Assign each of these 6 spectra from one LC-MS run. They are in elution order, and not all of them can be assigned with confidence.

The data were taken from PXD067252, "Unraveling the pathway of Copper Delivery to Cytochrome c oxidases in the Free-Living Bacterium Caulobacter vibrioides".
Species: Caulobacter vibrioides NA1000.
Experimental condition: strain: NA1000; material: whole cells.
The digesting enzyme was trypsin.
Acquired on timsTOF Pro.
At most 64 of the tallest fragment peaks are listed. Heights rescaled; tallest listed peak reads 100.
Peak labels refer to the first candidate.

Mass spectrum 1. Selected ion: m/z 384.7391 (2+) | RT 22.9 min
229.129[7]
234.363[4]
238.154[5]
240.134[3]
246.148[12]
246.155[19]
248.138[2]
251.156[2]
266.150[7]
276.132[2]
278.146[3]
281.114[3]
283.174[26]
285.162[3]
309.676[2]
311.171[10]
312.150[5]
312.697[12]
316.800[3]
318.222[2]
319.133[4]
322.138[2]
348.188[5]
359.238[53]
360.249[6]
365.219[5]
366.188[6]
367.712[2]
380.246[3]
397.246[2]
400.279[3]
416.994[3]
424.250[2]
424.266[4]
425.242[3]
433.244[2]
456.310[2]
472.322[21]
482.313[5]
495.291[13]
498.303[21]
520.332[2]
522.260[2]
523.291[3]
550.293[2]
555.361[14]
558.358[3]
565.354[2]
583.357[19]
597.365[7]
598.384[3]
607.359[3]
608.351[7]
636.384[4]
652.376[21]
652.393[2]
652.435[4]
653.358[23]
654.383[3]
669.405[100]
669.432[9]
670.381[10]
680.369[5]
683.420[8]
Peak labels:
229.129	y2-NH3+
246.155	y2+
311.171	internal NT[Dehydrated]L
359.238	y3+
472.322	y4+
555.361	y5+
652.376	y6-NH3+
669.405	y6+
Candidate: VNT[Dehydrated]LIAR (fairly confident, 90%)
Chemical formula: C34H61N11O9 | Calculated mass: 767.4654 Da | Intensity explained: 44% | Organism: Caulobacter vibrioides | Precursor neutral mass: 767.464 Da | Order taken from the database: A6-R7

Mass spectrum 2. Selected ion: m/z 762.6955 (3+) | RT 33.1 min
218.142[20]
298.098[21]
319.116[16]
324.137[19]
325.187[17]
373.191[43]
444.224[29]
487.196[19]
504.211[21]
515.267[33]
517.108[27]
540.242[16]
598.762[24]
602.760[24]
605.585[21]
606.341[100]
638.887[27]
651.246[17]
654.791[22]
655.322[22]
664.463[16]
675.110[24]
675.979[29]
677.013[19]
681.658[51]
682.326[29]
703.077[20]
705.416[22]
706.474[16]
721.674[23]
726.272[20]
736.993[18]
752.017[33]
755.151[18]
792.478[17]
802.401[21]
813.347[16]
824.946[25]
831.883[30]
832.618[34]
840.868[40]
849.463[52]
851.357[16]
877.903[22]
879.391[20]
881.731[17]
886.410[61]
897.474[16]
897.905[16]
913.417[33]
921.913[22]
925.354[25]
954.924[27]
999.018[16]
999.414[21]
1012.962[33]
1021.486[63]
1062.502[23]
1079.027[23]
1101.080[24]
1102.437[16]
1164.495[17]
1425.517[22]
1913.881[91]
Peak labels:
373.191	b3+
444.224	b4+
515.267	b5+
606.341	y6+
654.791	b13++
705.416	y7+
831.883	b17-H2O++
840.868	b17++
849.463	y9+
877.903	y18-NH3++
886.410	y18++
913.417	y19-NH3++
921.913	y19++
1012.962	y21-NH3++
1021.486	y21++
1913.881	y20+
Candidate: MLQAANHQGGN[Deamidated]QGEGSVLGGFGR (doubtful, 30%) / MLQAANHQGGNQ[Deamidated]GEGSVLGGFGR (doubtful, 20%) / MLQAAN[Deamidated]HQGGNQGEGSVLGGFGR (doubtful, 20%) / MLQAANHQ[Deamidated]GGNQGEGSVLGGFGR (doubtful, 15%)
Organism: Caulobacter vibrioides | Precursor neutral mass: 2285.065 Da

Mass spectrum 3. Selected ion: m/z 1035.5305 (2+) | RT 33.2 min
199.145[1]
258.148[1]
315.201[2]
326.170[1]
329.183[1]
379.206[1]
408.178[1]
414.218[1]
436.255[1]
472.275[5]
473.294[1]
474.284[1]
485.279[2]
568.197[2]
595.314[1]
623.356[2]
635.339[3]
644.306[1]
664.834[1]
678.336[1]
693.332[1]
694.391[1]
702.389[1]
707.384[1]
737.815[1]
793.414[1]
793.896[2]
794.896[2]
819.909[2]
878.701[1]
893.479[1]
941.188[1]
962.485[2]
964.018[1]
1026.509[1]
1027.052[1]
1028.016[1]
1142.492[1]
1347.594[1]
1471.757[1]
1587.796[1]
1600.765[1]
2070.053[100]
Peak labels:
258.148	y2-H2O+
472.275	y4+
485.279	b6+
635.339	y5+
793.414	y7+
819.909	y15-H2O++
962.485	b19++
1026.509	prec-H2O++
1471.757	y13+
Candidate: GSVVAANGQ[Deamidated]LHEISAYPVEK (tentative, 55%) / GSVVAAN[Deamidated]GQLHEISAYPVEK (doubtful, 25%)
Precursor neutral mass: 2069.046 Da

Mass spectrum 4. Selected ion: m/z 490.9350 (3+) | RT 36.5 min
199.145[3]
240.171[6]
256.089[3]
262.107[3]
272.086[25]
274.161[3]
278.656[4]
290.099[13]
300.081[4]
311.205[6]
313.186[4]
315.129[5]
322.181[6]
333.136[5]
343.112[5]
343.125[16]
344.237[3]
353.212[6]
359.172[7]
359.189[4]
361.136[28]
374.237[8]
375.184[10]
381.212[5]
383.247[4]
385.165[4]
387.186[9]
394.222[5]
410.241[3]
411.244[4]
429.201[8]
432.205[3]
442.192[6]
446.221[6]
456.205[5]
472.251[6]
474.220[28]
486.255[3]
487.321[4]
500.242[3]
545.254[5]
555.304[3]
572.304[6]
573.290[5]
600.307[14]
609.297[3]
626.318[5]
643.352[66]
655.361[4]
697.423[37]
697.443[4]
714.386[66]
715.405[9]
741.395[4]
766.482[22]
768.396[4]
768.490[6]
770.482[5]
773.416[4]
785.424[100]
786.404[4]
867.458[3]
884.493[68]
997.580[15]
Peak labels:
272.086	internal SDS-H2O
290.099	internal SDS
313.186	internal VAAA
322.181	y6++
359.172	y3-NH3+
361.136	internal SDSA
385.165	b4-H2O+
387.186	internal DSAI
446.221	a5+
456.205	b5-H2O+
472.251	y4-NH3+
474.220	b5+
572.304	y5+
626.318	y6-NH3+
643.352	y6+
714.386	y7+
768.396	y8-NH3+
785.424	y8+
867.458	y9-NH3+
884.493	y9+
997.580	y10+
Candidate: ISDSAIVAAAT[Dehydrated]LSNR (doubtful, 35%)
Precursor neutral mass: 1469.783 Da

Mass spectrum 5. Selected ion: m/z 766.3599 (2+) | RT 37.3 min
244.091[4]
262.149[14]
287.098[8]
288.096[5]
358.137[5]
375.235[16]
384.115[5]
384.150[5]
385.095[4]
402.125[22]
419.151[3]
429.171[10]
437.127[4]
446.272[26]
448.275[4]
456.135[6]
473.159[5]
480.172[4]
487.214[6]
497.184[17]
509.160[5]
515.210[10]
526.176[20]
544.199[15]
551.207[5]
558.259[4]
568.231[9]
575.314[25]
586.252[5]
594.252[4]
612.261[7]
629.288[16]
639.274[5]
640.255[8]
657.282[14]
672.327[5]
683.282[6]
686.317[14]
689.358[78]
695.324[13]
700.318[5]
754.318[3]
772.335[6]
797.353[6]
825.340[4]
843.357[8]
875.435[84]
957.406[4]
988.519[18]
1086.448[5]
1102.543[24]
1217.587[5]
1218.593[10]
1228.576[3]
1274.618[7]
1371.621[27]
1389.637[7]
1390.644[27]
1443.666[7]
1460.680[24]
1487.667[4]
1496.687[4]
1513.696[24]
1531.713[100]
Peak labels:
244.091	internal NE
262.149	y2+
287.098	internal N[Deamidated]GN
358.137	internal AN[Deamidated]GN
375.235	y3+
402.125	internal N[Deamidated]GND
429.171	b5+
446.272	y4+
544.199	b6+
575.314	y5+
629.288	a7+
639.274	b7-H2O+
640.255	b7-NH3+
657.282	b7+
672.327	y6-NH3+
686.317	y12-H2O++
689.358	y6+
695.324	y12++
843.357	b8+
875.435	y7+
957.406	b9+
988.519	y8+
1086.448	b10+
1217.587	y10+
1274.618	y11+
1371.621	y12-H2O+
1389.637	y12+
1460.680	y13+
1531.713	prec+
Candidate: AAN[Deamidated]GNDLWNEALSR (confident, 98%)
Chemical formula: C64H98N20O24 | Calculated mass: 1530.7063 Da | Intensity explained: 69% | Organism: Caulobacter vibrioides | Precursor neutral mass: 1530.705 Da | Order taken from the database: S13-R14

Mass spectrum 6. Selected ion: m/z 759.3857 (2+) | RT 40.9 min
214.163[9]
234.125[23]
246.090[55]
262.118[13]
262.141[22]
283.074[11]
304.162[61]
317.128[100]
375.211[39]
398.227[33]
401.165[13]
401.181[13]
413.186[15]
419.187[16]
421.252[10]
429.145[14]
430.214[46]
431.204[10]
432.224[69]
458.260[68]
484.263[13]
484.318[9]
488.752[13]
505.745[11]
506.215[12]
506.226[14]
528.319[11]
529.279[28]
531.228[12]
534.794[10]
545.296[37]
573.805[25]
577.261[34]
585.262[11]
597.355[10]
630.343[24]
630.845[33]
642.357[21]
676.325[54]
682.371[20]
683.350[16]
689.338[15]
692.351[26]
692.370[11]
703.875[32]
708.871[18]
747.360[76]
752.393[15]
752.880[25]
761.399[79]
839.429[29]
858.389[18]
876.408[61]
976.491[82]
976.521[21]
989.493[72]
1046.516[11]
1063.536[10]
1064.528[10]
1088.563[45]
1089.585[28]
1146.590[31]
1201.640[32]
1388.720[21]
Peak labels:
246.090	b2+
304.162	y2+
317.128	b3+
401.181	y3-H2O+
413.186	b4-NH3+
419.187	y3+
430.214	b4+
506.226	y4+
529.279	b5+
577.261	y5+
642.357	b6+
676.325	y6+
747.360	y7+
858.389	y8-H2O+
876.408	y8+
989.493	y9+
1088.563	y10+
1201.640	y11+
Candidate: NMALVLEAVASN[Deamidated]ER (confident, 99%)
Chemical formula: C63H108N18O23S | Calculated mass: 1516.7555 Da | Intensity explained: 42% | Organism: Caulobacter vibrioides | Precursor neutral mass: 1516.757 Da | Order taken from the database: N1-M2, E13-R14